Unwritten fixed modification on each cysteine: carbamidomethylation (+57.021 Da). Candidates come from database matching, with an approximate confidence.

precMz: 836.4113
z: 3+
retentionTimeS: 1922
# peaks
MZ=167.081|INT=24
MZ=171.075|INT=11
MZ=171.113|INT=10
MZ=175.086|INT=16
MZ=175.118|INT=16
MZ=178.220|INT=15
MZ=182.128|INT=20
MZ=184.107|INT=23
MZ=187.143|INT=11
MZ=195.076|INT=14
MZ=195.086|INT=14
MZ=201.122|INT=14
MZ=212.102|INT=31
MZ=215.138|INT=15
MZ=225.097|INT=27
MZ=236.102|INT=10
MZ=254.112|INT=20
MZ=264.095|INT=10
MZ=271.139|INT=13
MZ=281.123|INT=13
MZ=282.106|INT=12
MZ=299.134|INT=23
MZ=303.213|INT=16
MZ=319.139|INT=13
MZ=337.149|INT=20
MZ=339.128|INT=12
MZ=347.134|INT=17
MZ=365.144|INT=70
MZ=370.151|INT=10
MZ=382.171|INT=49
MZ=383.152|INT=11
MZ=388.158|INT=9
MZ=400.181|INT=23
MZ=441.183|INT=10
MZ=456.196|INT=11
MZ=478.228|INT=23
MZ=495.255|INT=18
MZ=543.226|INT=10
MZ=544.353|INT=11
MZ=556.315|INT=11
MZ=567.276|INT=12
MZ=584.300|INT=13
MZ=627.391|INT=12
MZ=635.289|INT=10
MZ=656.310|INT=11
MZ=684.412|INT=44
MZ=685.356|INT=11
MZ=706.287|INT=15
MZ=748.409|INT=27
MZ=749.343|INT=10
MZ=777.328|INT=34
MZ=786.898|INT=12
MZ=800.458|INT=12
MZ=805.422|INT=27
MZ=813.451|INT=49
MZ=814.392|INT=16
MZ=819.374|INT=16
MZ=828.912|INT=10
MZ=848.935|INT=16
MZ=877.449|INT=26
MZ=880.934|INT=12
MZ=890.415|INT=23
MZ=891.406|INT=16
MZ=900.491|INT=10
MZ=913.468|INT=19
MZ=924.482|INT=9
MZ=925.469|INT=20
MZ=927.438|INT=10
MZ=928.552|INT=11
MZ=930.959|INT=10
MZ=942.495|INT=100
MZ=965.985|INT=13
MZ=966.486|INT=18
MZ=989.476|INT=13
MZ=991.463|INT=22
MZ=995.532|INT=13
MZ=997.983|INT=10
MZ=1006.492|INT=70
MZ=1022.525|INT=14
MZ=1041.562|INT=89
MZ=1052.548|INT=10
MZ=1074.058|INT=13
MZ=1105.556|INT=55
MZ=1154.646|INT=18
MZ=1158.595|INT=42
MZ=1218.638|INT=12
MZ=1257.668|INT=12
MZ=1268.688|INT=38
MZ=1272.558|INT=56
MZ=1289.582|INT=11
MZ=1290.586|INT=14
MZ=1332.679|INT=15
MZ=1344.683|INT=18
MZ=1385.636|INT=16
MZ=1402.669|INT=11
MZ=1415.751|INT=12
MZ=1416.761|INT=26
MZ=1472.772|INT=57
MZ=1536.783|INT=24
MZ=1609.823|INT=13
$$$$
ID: (+26.02)-QGSTLAYSHGFNIVEEGM(+15.99)QIRK
Match probability: 90%
Alternative assignments: none
Monoisotopic mass: 2506.2275 Da
Precursor mass error: -6.1 ppm
Matched intensity: 57%
Bonds covered: 15 of 21
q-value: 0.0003
Protein: Ketol-acid reductoisomerase (NADP(+)) (ilvC, A5FFY3)
Residues: 124-145
Precursor neutral mass: 2506.212 Da
Order taken from the database: Q1-G2, S8-H9, G10-F11, G17-M18, Q19-I20, R21-K22
Peak labels:
y2	303.213
y4	544.353
y6	748.409
y7	877.449
y8	1006.492
y9	1105.556
y10	1218.638
y11	1332.679
y13	1536.783
y15 2+	880.934
y17 2+	997.983
b2	212.102
b3	299.134
b4	400.181
b6	584.300
b12	1289.582
b13	1402.669
y5-CH4SO	627.391
y6-CH4SO	684.412
y7-CH4SO	813.451
y8-CH4SO	942.495
y8-NH3	989.476
y9-CH4SO	1041.562
y10-CH4SO	1154.646
y11-CH4SO	1268.688
y12-CH4SO	1415.751
y13-CH4SO	1472.772
y14-NH3 2+	828.912
y15-CH4SO 2+	848.935
y17-CH4SO 2+	965.985
b2-NH3	195.076
b3-H2O	281.123
b3-NH3	282.106
b4-H2O	382.171
b4-NH3	383.152
b5-H2O	495.255
b6-NH3	567.276
b12-NH3	1272.558
b13-NH3	1385.636
a2	184.107
a3	271.139
int(GFN)	319.139
int(YSH-H2O)	370.151
int(YSH)	388.158
int(HGFN)	456.196
y17-CH4SO 2+ iso1	966.486
b12 iso1	1290.586

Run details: Derived from Flavobacterium johnsoniae UW101. Sample details: strain: UW101; material: soluble fraction; extract: SDS-PAGE gel bands, trypsin digest. The enzyme used for digestion was trypsin. The instrument used was Orbitrap Fusion Lumos.